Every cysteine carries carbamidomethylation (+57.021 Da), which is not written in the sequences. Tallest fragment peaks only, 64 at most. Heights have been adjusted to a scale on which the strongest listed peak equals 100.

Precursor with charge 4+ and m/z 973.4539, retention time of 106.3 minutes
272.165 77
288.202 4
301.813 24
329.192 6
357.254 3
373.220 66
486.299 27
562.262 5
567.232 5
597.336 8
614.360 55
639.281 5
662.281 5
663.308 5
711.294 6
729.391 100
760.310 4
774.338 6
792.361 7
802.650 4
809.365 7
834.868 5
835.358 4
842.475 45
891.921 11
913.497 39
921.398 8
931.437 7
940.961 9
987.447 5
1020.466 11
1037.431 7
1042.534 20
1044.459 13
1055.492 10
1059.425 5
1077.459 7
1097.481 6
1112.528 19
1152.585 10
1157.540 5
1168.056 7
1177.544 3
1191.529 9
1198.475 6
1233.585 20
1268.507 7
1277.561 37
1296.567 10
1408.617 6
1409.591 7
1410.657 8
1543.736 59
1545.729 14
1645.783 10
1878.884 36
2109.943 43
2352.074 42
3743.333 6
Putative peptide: FIWDTEESSLSMIELACPHTPESGMEALDQITPR [90%]
Elemental formula: C168H260N42O58S3 | Calculated monoisotopic mass: 3889.7849 Da | Precursor error: +0.4 ppm | Protein's organism: Sordaria macrospora | Residues the ladder does not order: F1-D4, S8-I13, E14-L15, A16-C17, H19-T20, P21-M25, T32-R34
Interpreted peaks: y3 (373.22) | y4 (486.30) | b4 (562.26) | y5-NH3 (597.34) | y5 (614.36) | b5 (663.31) | y6 (729.39) | b6-H2O (774.34) | b6 (792.36) | y7 (842.48) | y8 (913.50) | b7 (921.40) | y17-NH3²⁺ (931.44) | y9 (1042.53) | y19²⁺ (1055.49) | b9-H2O (1077.46) | y21-NH3²⁺ (1168.06) | b11-H2O (1277.56) | b12-H2O (1408.62) | y14 (1543.74) | y17 (1878.88) | b18 (2109.94) | y21 (2352.07)

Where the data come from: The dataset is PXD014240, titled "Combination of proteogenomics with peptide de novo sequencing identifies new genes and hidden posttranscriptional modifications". The sample material stems from Sordaria macrospora. Recorded for this sample: strain: R19027 (wild type); genotype: wild type; genome: PRJNA391581; material: mycelium; time: 7 days; medium: BMM liquid medium; method: trypsin digestion, pH 8. Digestion of the proteins employed trypsin.